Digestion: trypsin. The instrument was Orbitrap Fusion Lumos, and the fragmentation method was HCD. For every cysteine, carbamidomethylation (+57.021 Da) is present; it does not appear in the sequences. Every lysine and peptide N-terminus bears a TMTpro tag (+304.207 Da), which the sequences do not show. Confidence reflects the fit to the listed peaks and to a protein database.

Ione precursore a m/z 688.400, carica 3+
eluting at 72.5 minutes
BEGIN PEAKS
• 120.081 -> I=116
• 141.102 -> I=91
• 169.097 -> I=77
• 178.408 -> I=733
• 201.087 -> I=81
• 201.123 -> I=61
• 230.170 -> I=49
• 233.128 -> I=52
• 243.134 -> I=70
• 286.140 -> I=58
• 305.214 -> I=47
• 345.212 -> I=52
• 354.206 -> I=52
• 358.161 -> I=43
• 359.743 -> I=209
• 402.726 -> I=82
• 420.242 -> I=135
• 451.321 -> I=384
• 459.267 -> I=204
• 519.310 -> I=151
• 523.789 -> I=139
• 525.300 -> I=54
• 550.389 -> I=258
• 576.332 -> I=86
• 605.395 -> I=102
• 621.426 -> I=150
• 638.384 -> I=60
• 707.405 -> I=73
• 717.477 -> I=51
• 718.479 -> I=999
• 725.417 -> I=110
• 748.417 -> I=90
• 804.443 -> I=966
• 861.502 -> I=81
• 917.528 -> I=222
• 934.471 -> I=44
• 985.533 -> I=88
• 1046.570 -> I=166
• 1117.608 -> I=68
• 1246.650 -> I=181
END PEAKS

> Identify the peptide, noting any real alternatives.
N(+0.98)VGLDIEAEVPAVK
Estimated confidence: confident, 99%

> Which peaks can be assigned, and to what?
internal PA-CO 141.102; internal PA 169.097; internal EA 201.087; internal IE 243.134; internal GLD 286.140; whole tag 305.214; internal DIE 358.161; y4++ 359.743; b1 420.242; y1 451.321; b2 519.310; y2 550.389; b3 576.332; y3 621.426; y4 718.479; b5 804.443; b6 917.528; b7 1046.570; b8 1117.608; b9 1246.650

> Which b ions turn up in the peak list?
b1, b2, b3, b5, b6, b7, b8 and b9.